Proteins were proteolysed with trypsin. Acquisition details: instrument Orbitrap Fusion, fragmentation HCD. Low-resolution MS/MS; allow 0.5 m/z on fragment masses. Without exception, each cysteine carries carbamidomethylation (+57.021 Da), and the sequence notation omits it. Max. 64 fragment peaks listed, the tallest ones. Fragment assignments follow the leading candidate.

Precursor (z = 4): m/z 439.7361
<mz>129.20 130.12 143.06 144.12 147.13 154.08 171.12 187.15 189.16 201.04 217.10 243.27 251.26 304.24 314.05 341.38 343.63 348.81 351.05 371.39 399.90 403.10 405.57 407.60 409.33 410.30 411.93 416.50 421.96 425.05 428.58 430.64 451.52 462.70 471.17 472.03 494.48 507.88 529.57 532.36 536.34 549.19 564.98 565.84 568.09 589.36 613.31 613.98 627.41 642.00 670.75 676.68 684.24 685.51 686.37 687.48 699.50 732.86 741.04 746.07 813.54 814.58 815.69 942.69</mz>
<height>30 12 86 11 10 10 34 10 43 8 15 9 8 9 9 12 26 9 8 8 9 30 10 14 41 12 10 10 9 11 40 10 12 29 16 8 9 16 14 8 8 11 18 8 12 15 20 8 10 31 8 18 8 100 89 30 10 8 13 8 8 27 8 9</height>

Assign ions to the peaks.
304.24  y2
589.36  y5
686.37  y6
814.58  y7
942.69  y8
564.98  y10^2
613.31  y11^2
409.33  y11^3
642.00  y12^2
428.58  y12^3
685.51  y13^2
171.12  b2
143.06  a2
687.48  y6 iso1
815.69  y7 iso1

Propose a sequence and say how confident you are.
AVSESGPDAKKPTALER (99%)

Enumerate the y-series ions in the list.
y2, y5, y6, y7, y8, y10, y11, y12 and y13.